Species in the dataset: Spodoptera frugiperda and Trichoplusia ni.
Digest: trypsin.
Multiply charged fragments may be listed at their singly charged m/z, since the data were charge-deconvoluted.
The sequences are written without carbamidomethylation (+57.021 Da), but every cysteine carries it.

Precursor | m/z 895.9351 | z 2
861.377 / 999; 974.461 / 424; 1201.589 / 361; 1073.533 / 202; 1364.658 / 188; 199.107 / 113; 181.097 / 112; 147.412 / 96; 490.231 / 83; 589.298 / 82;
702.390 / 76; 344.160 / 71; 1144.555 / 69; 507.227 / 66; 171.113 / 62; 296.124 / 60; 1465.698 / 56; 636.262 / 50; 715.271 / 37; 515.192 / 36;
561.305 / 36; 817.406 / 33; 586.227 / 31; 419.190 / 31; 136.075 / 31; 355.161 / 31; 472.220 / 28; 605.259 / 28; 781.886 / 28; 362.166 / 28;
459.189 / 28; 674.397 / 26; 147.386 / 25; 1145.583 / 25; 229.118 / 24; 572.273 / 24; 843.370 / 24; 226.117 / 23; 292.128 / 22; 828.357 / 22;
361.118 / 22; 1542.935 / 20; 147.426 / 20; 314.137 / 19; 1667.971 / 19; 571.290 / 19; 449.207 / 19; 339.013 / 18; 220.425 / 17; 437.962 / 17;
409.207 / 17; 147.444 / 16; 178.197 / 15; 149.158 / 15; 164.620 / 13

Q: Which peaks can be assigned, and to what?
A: 507.227 y4; 636.262 y5 +E; 861.377 y7 +PQ; 974.461 y8 +L; 1073.533 y9 +V; 1144.555 y10 +A; 1201.589 y11 +G; 1364.658 y12 +Y; 1465.698 y13 +T; 781.886 y14++ +P; 229.118 b2 +ID; 817.406 b8; 843.370 y7-H2O; 409.207 b4-H2O; 572.273 b5-H2O; 171.113 AV internal; 181.097 PT-H2O internal; 199.107 PT internal; 226.117 PQ internal; 292.128 YGA internal; 296.124 DPT-H2O internal; 314.137 DPT internal; 355.161 PQE internal; 361.118 ECA internal; 419.190 PTYG internal; 490.231 PTYGA internal; 515.192 PQEC internal; 586.227 PQECA internal; 589.298 PTYGAV internal; 715.271 PQECAE internal; 136.075 immonium Y

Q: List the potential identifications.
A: IDPTYGAVLPQECAEK (confidence 99%)

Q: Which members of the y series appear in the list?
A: y4, y5, y7, y8, y9, y10, y11, y12, y13 and y14.

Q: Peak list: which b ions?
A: b2 and b8.

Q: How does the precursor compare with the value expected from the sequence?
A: Expected m/z 895.9351; deviation 0.0 ppm.

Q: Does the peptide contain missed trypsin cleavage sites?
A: There are none.